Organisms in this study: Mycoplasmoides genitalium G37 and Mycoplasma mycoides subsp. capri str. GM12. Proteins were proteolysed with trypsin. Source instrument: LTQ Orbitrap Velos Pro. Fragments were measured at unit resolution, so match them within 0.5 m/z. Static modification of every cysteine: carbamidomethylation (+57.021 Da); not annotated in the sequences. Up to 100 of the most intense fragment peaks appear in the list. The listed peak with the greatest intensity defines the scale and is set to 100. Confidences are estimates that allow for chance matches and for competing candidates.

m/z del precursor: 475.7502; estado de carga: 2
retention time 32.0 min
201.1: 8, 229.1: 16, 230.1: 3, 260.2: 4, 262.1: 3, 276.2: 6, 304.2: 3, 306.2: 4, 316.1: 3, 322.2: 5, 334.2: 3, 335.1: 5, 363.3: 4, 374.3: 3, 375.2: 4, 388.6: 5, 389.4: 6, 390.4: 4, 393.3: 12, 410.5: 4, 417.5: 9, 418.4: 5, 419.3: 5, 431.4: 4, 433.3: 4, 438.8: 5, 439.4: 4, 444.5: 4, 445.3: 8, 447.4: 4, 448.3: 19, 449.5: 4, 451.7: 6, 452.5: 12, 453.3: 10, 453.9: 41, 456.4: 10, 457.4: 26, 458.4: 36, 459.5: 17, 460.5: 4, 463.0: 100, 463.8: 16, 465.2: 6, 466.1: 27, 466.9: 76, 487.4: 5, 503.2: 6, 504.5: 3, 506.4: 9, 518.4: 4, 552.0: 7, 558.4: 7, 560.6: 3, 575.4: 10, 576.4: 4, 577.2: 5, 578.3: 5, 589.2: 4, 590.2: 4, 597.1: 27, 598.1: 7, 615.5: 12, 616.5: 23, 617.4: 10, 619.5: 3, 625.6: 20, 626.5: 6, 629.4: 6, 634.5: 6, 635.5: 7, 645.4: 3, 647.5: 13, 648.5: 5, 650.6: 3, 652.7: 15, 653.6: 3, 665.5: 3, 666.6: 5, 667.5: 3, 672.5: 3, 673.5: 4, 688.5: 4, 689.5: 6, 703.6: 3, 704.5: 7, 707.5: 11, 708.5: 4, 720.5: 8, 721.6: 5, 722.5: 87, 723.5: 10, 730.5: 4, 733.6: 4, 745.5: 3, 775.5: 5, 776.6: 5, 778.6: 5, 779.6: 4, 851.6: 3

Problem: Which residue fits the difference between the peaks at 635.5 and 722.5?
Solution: Delta = 87.0; match: serine (S) (residue mass 87.0).

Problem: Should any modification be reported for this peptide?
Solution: None.

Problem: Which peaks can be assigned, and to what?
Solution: 322.2 -> y2, 393.3 -> y3, 506.4 -> y4, 635.5 -> y5, 722.5 -> y6, 229.1 -> b2, 316.1 -> b3, 445.3 -> b4, 558.4 -> b5, 629.4 -> b6, 201.1 -> a2, 466.9 -> precursor-18^2, 723.5 -> y6 M+1

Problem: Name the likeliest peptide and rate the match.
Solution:
* VESEIAFR - 99%

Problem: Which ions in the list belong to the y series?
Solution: y2, y3, y4, y5 and y6.

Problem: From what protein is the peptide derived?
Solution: UDP-glucose 4-epimerase (TS59_1066, A0A7U5AZI1, Mycoplasma mycoides), residues 319 to 326 (shared; other genes: 1).